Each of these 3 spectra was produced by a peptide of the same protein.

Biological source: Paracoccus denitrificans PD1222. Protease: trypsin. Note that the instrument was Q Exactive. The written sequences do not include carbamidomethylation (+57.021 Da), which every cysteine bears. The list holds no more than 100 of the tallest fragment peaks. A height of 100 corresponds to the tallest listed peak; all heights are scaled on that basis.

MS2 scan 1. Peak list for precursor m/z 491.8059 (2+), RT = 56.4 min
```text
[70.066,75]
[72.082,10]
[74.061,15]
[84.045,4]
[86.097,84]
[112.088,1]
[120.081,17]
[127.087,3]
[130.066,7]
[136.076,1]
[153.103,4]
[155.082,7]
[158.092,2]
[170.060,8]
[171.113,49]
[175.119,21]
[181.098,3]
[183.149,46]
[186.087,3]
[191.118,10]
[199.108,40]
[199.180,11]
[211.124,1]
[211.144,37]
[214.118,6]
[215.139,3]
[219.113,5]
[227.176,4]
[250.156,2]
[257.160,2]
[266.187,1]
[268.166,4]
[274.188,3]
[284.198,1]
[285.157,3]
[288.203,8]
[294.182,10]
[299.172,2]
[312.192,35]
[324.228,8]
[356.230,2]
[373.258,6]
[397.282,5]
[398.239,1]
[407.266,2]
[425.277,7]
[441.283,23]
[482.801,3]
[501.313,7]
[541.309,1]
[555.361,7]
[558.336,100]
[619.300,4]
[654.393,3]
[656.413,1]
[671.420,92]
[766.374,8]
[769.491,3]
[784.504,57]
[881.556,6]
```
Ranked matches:
1. TPLLGQVVR	99%
Ions assigned: 70.07 [imm. P], 72.08 [imm. V], 74.06 [a1], 84.05 [imm. Q-NH3], 86.10 [imm. L/I], 112.09 [imm. R-NH3], 158.09 [y1-NH3], 171.11 [a2], 175.12 [y1], 181.10 [b2-H2O], 183.15 [internal PL-CO], 186.09 [internal GQ], 199.11 [b2], 199.18 [internal LL-CO], 211.14 [internal PL], 227.18 [internal LL], 257.16 [y2-NH3], 274.19 [y2], 284.20 [a3], 285.16 [internal GQV], 294.18 [b3-H2O], 299.17 [internal LGQ], 312.19 [b3], 324.23 [internal PLL], 356.23 [y3-NH3], 373.26 [y3], 397.28 [a4], 398.24 [internal LGQV], 407.27 [b4-H2O], 425.28 [b4], 441.28 [y8^2], 482.80 [p-H2O^2], 501.31 [y4], 541.31 [y5-NH3], 558.34 [y5], 654.39 [y6-NH3], 671.42 [y6], 784.50 [y7], 881.56 [y8]

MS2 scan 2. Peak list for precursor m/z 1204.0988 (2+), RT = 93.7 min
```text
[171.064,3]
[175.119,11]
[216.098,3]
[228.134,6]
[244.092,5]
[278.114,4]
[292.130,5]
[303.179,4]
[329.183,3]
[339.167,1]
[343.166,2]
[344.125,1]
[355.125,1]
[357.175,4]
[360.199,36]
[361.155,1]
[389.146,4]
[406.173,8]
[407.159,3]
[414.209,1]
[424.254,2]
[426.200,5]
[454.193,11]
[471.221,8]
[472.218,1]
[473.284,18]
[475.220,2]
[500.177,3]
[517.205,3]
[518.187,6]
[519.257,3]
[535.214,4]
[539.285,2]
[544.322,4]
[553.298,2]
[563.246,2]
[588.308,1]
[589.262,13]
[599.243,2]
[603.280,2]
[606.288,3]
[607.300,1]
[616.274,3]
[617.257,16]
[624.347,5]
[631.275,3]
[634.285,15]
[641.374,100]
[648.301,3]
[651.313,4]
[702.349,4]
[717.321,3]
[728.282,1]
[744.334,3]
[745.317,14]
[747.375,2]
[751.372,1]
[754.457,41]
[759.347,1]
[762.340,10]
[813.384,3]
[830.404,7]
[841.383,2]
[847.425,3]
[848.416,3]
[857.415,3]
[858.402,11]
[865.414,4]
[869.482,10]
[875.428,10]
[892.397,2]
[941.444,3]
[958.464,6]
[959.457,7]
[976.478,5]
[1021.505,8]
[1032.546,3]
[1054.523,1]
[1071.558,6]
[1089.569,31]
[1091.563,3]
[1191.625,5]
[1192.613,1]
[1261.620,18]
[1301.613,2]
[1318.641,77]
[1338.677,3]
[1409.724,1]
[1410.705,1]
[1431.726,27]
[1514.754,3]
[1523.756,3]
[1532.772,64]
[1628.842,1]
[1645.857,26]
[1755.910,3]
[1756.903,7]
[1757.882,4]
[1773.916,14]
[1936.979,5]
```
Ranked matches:
1. AGVENYQITLGGDGYDIPAIGQR	99%
Ions assigned: 175.12 [y1], 216.10 [internal EN-CO], 228.13 [b3], 244.09 [internal EN], 278.11 [internal NY], 292.13 [internal YQ], 303.18 [y2], 329.18 [a4], 339.17 [b4-H2O], 357.18 [b4], 360.20 [y3], 389.15 [internal ENY-H2O], 406.17 [internal NYQ], 407.16 [internal ENY], 454.19 [b5-NH3], 471.22 [b5], 473.28 [y4], 519.26 [internal NYQI], 535.21 [internal ENYQ], 544.32 [y5], 606.29 [a6], 616.27 [b6-H2O], 617.26 [b6-NH3], 624.35 [y6-NH3], 634.29 [b6], 641.37 [y6], 651.31 [y13-NH3^2], 744.33 [b7-H2O], 745.32 [b7-NH3], 754.46 [y7], 762.34 [b7], 857.42 [b8-H2O], 858.40 [b8-NH3], 869.48 [y8], 875.43 [b8], 958.46 [b9-H2O], 959.46 [b9-NH3], 976.48 [b9], 1032.55 [y9], 1071.56 [b10-H2O], 1089.57 [b10], 1261.62 [y12], 1301.61 [b13-NH3], 1318.64 [b13], 1431.73 [y14], 1514.75 [y15-H2O], 1532.77 [y15], 1628.84 [y16-NH3], 1645.86 [y16], 1755.91 [y17-H2O], 1756.90 [y17-NH3], 1773.92 [y17], 1936.98 [y18]

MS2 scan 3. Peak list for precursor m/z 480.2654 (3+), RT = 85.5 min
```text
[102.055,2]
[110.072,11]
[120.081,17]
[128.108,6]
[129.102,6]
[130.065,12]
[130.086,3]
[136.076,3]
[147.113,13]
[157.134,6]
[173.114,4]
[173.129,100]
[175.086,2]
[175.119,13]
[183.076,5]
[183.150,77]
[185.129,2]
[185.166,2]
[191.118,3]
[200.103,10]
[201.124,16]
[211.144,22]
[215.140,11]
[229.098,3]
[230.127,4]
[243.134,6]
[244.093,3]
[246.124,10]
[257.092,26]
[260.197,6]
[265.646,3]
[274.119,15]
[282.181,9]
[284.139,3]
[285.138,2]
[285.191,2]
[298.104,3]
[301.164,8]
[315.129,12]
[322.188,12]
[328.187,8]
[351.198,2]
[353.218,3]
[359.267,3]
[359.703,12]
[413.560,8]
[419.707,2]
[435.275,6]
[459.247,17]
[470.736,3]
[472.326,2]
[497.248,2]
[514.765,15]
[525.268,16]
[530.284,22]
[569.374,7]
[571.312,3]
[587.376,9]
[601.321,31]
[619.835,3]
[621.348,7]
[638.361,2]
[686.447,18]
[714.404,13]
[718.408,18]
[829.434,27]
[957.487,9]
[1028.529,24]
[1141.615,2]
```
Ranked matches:
1. SIPIAQDIAAHFR	99%
Ions assigned: 110.07 [imm. H], 120.08 [imm. F], 157.13 [internal IA-CO], 173.13 [a2], 175.12 [y1], 183.15 [internal IP-CO], 185.13 [internal IA], 200.10 [internal AQ], 201.12 [b2], 211.14 [internal IP], 230.13 [y3^2], 244.09 [internal QD], 265.65 [y4^2], 282.18 [internal PIA], 301.16 [y5^2], 315.13 [internal AQD], 322.19 [y2], 413.56 [y11^3], 459.25 [y3], 470.74 [y8-NH3^2], 514.77 [y9^2], 525.27 [internal PIAQD], 530.28 [y4], 571.31 [y10^2], 601.32 [y5], 619.84 [y11^2], 714.40 [y6], 829.43 [y7], 957.49 [y8], 1028.53 [y9], 1141.62 [y10]

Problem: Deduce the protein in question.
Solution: Nitrite/sulfite reductase, hemoprotein beta-component, ferrodoxin domain protein (Pden_0655, A1AZS3).

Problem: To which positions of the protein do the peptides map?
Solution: TPLLGQVVR (210-218), SIPIAQDIAAHFR (426-438), AGVENYQITLGGDGYDIPAIGQR (476-498).

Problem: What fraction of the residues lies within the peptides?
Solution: In residues: 45 of 551, or 8%.